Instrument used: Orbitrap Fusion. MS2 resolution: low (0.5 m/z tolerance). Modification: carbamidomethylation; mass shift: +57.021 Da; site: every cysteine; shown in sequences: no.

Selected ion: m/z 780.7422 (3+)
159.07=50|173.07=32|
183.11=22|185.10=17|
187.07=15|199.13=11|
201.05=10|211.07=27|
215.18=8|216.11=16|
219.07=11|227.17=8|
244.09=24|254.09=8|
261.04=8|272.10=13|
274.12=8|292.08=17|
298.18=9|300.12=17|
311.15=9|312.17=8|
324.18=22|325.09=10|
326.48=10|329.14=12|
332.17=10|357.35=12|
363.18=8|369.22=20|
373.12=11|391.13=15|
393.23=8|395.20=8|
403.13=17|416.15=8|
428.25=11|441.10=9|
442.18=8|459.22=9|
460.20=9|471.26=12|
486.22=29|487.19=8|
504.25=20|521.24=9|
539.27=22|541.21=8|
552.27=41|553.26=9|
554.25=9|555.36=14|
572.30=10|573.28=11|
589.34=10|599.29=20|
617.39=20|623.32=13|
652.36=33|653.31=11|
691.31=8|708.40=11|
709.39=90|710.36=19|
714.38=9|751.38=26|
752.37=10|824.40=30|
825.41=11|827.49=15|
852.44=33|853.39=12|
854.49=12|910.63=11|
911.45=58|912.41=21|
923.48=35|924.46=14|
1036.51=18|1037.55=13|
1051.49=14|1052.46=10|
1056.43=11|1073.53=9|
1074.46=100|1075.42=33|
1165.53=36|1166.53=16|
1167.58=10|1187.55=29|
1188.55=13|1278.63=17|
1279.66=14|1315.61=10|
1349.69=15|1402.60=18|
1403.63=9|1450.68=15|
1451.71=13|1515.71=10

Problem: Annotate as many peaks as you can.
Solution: b13^2 = 709.39, W immonium = 159.07, y4 = 552.27, y11 = 1165.53, y9 = 923.48, y8 = 852.44, b16^2 = 824.40, b4 = 486.22, y7 = 751.38, y10 = 1036.51, y12 = 1278.63, y2 = 292.08, b3 = 300.12, y11+i = 1166.53, b2 = 187.07, y14 = 1450.68, y13 = 1349.69, y9+i = 924.46, y12+i = 1279.66, a3 = 272.10, y5 = 623.32, y10+i = 1037.55, y14+i = 1451.71, y8+i = 853.39, b5 = 573.28, y7+i = 752.37, y4+i = 553.26, b4+i = 487.19, y2-H2O = 274.12

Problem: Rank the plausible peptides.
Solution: ADIWSFGITAIELATGAAPYHK[Label:13C(6)15N(2)] [confident]

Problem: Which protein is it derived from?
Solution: Serine/threonine-protein kinase OSR1 (OXSR1, O95747), residues 208 to 229.

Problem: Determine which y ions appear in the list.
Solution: y2, y4, y5, y7, y8, y9, y10, y11, y12, y13 and y14.